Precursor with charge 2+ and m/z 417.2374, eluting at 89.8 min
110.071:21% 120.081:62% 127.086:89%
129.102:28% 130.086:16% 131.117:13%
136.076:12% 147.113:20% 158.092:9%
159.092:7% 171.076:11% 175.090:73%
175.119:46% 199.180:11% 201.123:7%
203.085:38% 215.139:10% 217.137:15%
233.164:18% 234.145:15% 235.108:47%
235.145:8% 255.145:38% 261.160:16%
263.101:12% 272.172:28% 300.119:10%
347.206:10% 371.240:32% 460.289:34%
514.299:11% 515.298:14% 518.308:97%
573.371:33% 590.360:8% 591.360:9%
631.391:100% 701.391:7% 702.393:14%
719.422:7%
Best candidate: AMLFVPR, 99%
Mods: none
Monoisotopic mass: 832.4629 Da
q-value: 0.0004
Protein: Xaa-Pro aminopeptidase 3 (Xpnpep3, B7ZMP1)
Location: 149-155
Observed mass: 832.460 Da
Fragment annotation: 175.119 y1; 272.172 y2; 371.240 y3; 518.308 y4; 631.391 y5; 203.085 b2; 158.092 y1-NH3; 255.145 y2-NH3; 175.090 a2; 233.164 internal LF-CO; 261.160 internal LF; 120.081 imm(F)

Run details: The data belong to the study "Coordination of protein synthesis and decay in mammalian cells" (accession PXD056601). The sample originates from Mus musculus. Digestion of the proteins employed trypsin. Data were collected with HCD fragmentation on Orbitrap Exploris 480.